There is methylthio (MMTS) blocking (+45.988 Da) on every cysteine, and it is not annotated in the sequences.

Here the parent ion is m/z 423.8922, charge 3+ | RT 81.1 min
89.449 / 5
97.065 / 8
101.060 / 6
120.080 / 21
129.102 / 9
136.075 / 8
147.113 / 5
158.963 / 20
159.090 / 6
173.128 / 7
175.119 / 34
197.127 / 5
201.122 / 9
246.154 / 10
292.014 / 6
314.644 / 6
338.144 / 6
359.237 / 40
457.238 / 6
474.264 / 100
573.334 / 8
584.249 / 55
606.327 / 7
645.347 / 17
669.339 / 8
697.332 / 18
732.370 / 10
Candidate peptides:
#1 AEHVM[Oxidation]LVDLAR, probability 0.99
Modified residues: oxidation on M5 | Chemical formula: C54H92N16O17S | Matched intensity: 65% | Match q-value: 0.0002 | Protein: Anthranilate synthase component 1 (TRP2, P00899) | Protein positions: 342-352 | Precursor neutral mass: 1268.655 Da
Fragment ions:
89.449 / 5 (?)
97.065 / 8 (?)
101.060 / 6 (?)
120.080 / 21 (?)
129.102 / 9 (?)
136.075 / 8 (?)
147.113 / 5 (?)
158.963 / 20 (?)
159.090 / 6 (?)
173.128 / 7 (?)
175.119 / 34 (y1)
197.127 / 5 (?)
201.122 / 9 (?)
246.154 / 10 (y2)
292.014 / 6 (?)
314.644 / 6 (?)
338.144 / 6 (b3)
359.237 / 40 (y3)
457.238 / 6 (y4-17)
474.264 / 100 (y4)
573.334 / 8 (y5)
584.249 / 55 (b5)
606.327 / 7 (?)
645.347 / 17 (?)
669.339 / 8 (a6)
697.332 / 18 (b6)
732.370 / 10 (?)

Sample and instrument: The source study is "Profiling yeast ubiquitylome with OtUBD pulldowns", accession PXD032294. Organism: Saccharomyces cerevisiae. The sample: material: whole cell lysate, affinity pulldown eluate; medium: YPD; time: mid-exponential phase. Proteins were proteolysed with trypsin. The data come from Q Exactive.